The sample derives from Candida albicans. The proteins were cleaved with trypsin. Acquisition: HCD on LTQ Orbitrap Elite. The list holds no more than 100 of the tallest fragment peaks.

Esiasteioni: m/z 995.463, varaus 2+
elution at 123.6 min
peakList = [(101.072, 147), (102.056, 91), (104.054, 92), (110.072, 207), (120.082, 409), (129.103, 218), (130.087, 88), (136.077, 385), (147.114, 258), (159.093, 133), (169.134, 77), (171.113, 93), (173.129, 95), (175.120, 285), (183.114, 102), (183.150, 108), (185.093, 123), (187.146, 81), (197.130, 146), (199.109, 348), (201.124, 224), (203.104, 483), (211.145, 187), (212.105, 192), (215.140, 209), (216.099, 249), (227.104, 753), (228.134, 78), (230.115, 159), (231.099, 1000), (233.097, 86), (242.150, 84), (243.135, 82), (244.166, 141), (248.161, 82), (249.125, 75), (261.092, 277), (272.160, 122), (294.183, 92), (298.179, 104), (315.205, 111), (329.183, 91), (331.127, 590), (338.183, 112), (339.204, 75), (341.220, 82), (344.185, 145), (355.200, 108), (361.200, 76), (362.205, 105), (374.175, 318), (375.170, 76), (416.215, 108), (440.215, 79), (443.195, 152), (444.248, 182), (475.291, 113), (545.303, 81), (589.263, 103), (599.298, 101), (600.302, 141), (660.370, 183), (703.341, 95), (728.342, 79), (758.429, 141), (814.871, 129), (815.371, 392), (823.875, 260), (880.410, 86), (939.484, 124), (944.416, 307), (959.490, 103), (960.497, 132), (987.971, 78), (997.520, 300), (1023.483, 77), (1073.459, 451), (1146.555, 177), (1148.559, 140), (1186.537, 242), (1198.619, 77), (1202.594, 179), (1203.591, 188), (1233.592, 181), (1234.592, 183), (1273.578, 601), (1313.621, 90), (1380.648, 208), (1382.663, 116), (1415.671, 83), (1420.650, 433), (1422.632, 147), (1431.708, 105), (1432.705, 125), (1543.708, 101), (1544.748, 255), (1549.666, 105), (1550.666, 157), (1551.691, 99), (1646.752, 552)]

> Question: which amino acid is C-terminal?
Arginine, R.

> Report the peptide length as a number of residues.
16 residues long.

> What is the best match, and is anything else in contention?
* TELPEFSLEESEFNYR | very strong, 99%

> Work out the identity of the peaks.
ion	m/z
immonium E	102.06
immonium F	120.08
immonium Y	136.08
y1	175.12
a2	203.10
b2	231.10
y2	338.18
b3	344.19
internal PEF	374.18
y4	599.30
y5	728.34
y13-H2O²⁺	814.87
y6	815.37
y13²⁺	823.88
y14²⁺	880.41
y7	944.42
y8	1073.46
y9	1186.54
y10	1273.58
y11	1420.65
y13	1646.75